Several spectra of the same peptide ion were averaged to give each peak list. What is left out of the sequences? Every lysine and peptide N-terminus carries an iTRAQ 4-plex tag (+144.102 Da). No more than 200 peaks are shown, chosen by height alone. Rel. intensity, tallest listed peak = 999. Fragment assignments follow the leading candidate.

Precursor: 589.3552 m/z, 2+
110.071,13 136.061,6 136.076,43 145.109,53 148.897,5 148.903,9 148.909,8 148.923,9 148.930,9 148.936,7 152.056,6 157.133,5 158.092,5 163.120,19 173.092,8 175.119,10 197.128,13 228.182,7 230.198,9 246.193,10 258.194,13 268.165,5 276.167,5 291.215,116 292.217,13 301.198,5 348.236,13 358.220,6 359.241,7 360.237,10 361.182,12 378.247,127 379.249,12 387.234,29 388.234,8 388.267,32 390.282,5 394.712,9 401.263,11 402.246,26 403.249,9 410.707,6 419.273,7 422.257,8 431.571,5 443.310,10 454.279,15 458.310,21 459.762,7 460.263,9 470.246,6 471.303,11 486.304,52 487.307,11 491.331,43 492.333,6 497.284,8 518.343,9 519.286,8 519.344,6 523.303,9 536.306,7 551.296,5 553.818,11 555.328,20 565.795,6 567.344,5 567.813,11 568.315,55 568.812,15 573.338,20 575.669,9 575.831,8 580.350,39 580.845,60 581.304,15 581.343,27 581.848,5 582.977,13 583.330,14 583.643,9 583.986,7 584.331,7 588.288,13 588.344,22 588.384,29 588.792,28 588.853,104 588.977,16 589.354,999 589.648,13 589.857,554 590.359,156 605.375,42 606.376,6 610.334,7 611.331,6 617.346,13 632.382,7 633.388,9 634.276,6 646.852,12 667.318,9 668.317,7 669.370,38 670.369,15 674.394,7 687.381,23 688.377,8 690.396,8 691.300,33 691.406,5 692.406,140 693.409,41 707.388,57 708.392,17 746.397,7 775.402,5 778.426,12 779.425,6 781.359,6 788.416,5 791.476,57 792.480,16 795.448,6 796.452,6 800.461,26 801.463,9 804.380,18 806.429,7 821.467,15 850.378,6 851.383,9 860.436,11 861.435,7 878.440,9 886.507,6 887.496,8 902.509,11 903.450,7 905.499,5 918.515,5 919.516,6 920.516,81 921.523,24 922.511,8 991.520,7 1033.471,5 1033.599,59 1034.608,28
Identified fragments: 291.215 [y1 +K]; 378.247 [y2 +S]; 491.331 [y3 +L]; 605.375 [y4 +N]; 692.406 [y5 +S]; 791.476 [y6 +V]; 920.516 [y7 +E]; 258.194 [b1 +I]; 387.234 [b2 +E]; 486.304 [b3 +V]; 573.338 [b4 +S]; 687.381 [b5 +N]; 800.461 [b6 +L]; 887.496 [b7 +S]; 360.237 [y2-H2O]; 674.394 [y5-H2O]; 902.509 [y7-H2O]; 555.328 [b4-H2O]; 669.370 [b5-H2O]; 230.198 [a1]; 359.241 [a2]; 458.310 [a3]; 580.350 [parent-H2O^2]; 580.845 [parent-NH3^2]; 589.354 [parent^2]; 145.109 [tag ion]; 292.217 [y1+i]; 379.249 [y2+i]; 388.234 [b2+i]; 487.307 [b3+i]; 492.333 [y3+i]; 581.343 [parent-NH3^2+i]; 581.848 [parent-NH3^2+2i]; 589.857 [parent^2+i]; 590.359 [parent^2+2i]; 606.376 [y4+i]; 670.369 [b5-H2O+i]; 688.377 [b5+i]; 693.409 [y5+i]; 792.480 [y6+i]; 801.463 [b6+i]; 921.523 [y7+i]; 922.511 [y7+2i]
Best candidate: IEVSNLSK, probability 0.99
PTMs: only the fixed ones
Elemental formula: C46[13C]6H92N12[15N]2O16
Residues the ladder does not order: none

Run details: Source organism: Plasmodium falciparum. Note that fragmentation was by HCD.